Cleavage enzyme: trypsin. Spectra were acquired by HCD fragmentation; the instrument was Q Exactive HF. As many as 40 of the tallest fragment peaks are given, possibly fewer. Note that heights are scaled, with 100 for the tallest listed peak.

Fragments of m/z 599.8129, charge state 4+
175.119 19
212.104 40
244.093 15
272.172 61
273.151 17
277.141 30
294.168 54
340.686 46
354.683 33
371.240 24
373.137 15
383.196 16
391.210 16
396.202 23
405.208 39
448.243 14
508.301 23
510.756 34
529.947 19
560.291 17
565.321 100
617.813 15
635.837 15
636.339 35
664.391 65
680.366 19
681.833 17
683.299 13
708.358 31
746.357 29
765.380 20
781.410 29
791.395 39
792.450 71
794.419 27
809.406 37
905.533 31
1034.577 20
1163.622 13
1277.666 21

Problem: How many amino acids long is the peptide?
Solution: Residue count: 21.

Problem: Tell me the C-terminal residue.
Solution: The residue is arginine (R).

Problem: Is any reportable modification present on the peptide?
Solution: No, none to report.

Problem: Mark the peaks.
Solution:
- 175.119: y1
- 212.104: int(PN)
- 244.093: int(NE)
- 272.172: y2
- 273.151: b5²⁺
- 277.141: b2-NH3
- 294.168: b2
- 354.683: b6²⁺
- 371.240: y3
- 373.137: int(NEE)
- 391.210: int(GHVP)
- 396.202: b7-H2O²⁺
- 405.208: b7²⁺
- 448.243: b4
- 508.301: y4
- 510.756: b9²⁺
- 529.947: y14³⁺
- 560.291: b10²⁺
- 565.321: y5
- 664.391: y6
- 680.366: a6
- 681.833: b12²⁺
- 683.299: int(PNVNEE)
- 708.358: b6
- 746.357: b13²⁺
- 781.410: a7
- 791.395: b7-H2O
- 792.450: y7
- 794.419: y14²⁺
- 809.406: b7
- 905.533: y8
- 1034.577: y9
- 1163.622: y10
- 1277.666: y11

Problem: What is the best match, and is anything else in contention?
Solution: HRPGPYTPNVNEEIQVGHVPR
Reliability: 0.99

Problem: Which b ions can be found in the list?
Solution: b2, b4, b5, b6, b7, b9, b10, b12 and b13.

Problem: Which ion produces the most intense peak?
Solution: The peak at m/z 565.321 comes from y5, that is, the last 5 residues (GHVPR), charge 1+.

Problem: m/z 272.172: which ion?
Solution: The ion observed at m/z 272.172 is y2. It represents the last 2 residues (PR), charge 1+.